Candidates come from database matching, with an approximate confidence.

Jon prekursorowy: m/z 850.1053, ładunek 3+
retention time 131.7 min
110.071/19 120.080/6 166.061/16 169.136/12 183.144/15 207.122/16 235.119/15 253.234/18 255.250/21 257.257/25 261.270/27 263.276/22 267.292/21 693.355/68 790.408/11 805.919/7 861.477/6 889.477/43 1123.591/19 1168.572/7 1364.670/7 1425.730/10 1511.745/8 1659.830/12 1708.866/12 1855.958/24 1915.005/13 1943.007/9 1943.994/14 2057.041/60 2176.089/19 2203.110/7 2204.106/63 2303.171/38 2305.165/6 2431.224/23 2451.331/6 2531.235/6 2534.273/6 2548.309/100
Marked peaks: 1425.73 = y13, 1659.83 = y15 +PH, 1855.96 = y17 +PV, 693.36 = b3 +[TMTpro]-C[Carbamidomethyl]LD, 790.41 = b4 +P, 889.48 = b5 +V, 1123.59 = b7 +PH, 1708.87 = b13, 1943.01 = b15 +PH, 2057.04 = b16 +N, 2204.11 = b17 +F, 2303.17 = b18 +V, 2431.22 = b19 +Q, 861.48 = a5, 1915.01 = a15, 2548.31 = p, 207.12 = PH-CO internal, 235.12 = PH internal, 110.07 = imm. H, 120.08 = imm. F, 1943.99 = b15 13C
Hits:
- [TMTpro]-C[Carbamidomethyl]LDPVPHPINFGGPHNFVQV, confident
Modified residues: a TMTpro tag on the N-terminus and carbamidomethylation on C1 | Matched intensity: 69% | Bonds covered: 10 of 19 | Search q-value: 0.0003

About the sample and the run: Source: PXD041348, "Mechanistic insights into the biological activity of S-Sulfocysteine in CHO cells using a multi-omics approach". Source organism: Cricetulus griseus. The sample: run type: fraction series; strain: CHO-K1 GS; material: cells; extract: tryptic peptides, high pH reversed-phase fraction; fraction: fraction 3. Protein cleavage by trypsin. Run on timsTOF Pro.